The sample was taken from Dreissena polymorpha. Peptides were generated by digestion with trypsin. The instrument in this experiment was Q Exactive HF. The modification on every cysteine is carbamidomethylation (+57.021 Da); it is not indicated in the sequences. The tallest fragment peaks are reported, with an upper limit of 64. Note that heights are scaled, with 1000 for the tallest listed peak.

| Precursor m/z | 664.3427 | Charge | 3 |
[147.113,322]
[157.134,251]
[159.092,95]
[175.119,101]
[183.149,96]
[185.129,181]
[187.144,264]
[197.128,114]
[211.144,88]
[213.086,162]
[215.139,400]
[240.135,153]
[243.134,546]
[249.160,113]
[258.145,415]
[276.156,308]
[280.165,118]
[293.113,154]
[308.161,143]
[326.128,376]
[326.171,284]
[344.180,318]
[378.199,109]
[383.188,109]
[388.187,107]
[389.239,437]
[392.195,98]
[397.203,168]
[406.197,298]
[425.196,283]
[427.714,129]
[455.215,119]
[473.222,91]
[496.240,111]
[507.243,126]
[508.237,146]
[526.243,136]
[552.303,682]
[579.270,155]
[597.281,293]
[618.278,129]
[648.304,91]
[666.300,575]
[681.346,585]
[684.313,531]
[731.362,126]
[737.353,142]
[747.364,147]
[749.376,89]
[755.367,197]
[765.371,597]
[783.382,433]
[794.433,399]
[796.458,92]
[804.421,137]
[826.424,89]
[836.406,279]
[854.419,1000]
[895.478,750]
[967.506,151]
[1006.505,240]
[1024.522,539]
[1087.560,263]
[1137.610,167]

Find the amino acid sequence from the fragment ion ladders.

The neutral mass is 1990.006 Da for the 3+ precursor at m/z 664.3427.

y series | from C-terminus | start H2O + H+ (19.018):
y1 147.113: +128.095 = K
y2 276.156: +129.043 = E
y3 389.239: +113.083 = L/I
y4 552.303: +163.064 = Y
y5 681.346: +129.043 = E
y6 794.433: +113.087 = L/I
y7 895.478: +101.045 = T
y8 1024.522: +129.044 = E
y9 1137.610: +113.088 = L/I
Last y ion to MH+: 853.40 = an unassigned stretch

The b-ion series, read from the N-terminus, with a start of 1.007 (one proton):
b(n) 326.128: +325.121 = an unassigned stretch
b(n) 425.196: +99.068 = V
b(n) 526.243: +101.047 = T
b(n) 597.281: +71.038 = A
b(n) 684.313: +87.032 = S
b(n) 783.382: +99.069 = V
b(n) 854.419: +71.037 = A
b(n) 967.506: +113.087 = L/I

These steps get as far as (325.121 Da)VTASVALETLEYLEK, leaving the gaps open. Any L could be I.

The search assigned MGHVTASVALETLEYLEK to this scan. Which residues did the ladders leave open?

325.121 = MGH (calculated 325.121)
The whole peptide comes to 1990.008 Da, against 1990.006 measured.

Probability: 99%
Ions assigned: 147.11 y1; 276.16 y2; 389.24 y3; 552.30 y4; 681.35 y5; 794.43 y6; 895.48 y7; 1024.52 y8; 1137.61 y9; 326.13 b3; 425.20 b4; 526.24 b5; 597.28 b6; 684.31 b7; 783.38 b8; 392.20 b8++; 854.42 b9; 427.71 b9++; 967.51 b10; 258.15 y2-H2O; 1006.51 y8-H2O; 508.24 b5-H2O; 579.27 b6-H2O; 666.30 b7-H2O; 765.37 b8-H2O; 383.19 b8-H2O++; 836.41 b9-H2O; 397.20 a4; 826.42 a9; 157.13 int. AL-CO; 185.13 int. AL; 187.14 int. TL-CO; 197.13 int. TL-H2O; 215.14 int. TL; 243.13 int. LE; 293.11 int. EY; 326.17 int. LET-H2O; 344.18 int. LET; 388.19 int. LEY-H2O; 406.20 int. LEY; 473.22 int. ETLE; 507.24 int. TLEY